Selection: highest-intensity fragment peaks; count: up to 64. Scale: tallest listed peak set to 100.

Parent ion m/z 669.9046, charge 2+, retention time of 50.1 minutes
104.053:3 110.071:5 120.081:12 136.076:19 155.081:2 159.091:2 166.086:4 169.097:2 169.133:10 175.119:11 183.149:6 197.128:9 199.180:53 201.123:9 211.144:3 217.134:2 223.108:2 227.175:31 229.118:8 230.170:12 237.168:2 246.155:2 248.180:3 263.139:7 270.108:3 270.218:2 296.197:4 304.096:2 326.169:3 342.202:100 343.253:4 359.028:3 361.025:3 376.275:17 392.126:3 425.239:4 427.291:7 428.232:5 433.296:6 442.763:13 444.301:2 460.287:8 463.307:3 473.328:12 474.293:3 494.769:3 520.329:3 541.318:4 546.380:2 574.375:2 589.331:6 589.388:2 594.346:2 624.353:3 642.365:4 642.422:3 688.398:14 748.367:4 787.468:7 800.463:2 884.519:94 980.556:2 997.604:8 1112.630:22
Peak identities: 175.119 y1 | 246.155 y2 | 460.287 y4 | 589.331 y5 | 688.398 y6 | 787.468 y7 | 884.519 y8 | 442.763 y8^2 | 997.604 y9 | 1112.630 y10 | 227.175 b2 | 342.202 b3 | 980.556 b9 | 199.180 a2 | 169.133 int. PV-CO | 183.149 int. LP-CO | 197.128 int. PV | 201.123 int. LD-CO | 211.144 int. LP | 229.118 int. LD | 296.197 int. PVV | 326.169 int. DLP | 425.239 int. DLPV
Sequence: LLDLPVVETIAR (prob. 99%)
Mods: none | Chemical formula: C61H107N15O18 | Explained intensity: 69% | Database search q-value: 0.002 | Protein match: Ferrous iron transport protein B (feoB, A0ABX6NGD5) | Precursor neutral mass: 1337.795 Da | Order not fixed by the main ion series: none

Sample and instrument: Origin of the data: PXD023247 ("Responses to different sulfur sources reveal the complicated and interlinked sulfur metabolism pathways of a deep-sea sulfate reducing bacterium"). Sample species: Oceanidesulfovibrio marinus. Recorded for this sample: run type: fraction series; strain: CS1; material: cells. Protein cleavage by trypsin. Acquisition details: instrument Q Exactive Plus, fragmentation HCD.